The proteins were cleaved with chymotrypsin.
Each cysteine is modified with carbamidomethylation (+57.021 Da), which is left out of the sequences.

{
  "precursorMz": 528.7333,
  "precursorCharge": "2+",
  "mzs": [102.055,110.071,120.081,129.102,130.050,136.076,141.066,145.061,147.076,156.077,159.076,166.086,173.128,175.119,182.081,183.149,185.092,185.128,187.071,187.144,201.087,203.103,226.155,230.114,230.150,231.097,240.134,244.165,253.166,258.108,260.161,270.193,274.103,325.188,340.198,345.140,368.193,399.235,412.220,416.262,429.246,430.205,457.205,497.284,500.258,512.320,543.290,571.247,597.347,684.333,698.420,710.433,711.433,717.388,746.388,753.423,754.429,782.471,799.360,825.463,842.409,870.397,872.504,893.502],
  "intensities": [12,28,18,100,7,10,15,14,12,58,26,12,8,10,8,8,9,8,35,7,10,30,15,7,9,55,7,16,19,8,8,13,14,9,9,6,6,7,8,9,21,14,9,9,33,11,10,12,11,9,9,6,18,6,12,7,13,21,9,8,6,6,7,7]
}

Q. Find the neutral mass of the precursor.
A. Neutral mass: 1055.452 Da; formula: (m/z − 1.00728) × 2.

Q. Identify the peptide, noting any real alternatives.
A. ADADLNDSVH
Confidence in the match: 0.99

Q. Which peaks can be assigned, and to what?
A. imm H 110.071, y1+ 156.077, a2+ 159.076, b2+ 187.071, a3+ 230.114, b3+ 258.108, y4+ 457.205, y5+ 571.247, y6+ 684.333, y7+ 799.360, y8+ 870.397

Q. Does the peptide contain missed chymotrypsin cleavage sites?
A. Missed cleavages: 1; C-terminal to L5.

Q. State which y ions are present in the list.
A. y1, y4, y5, y6, y7 and y8.

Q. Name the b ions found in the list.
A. b2 and b3.

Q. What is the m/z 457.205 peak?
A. Peak at m/z 457.205, assigned y4+: the last 4 residues (DSVH), charge 1+.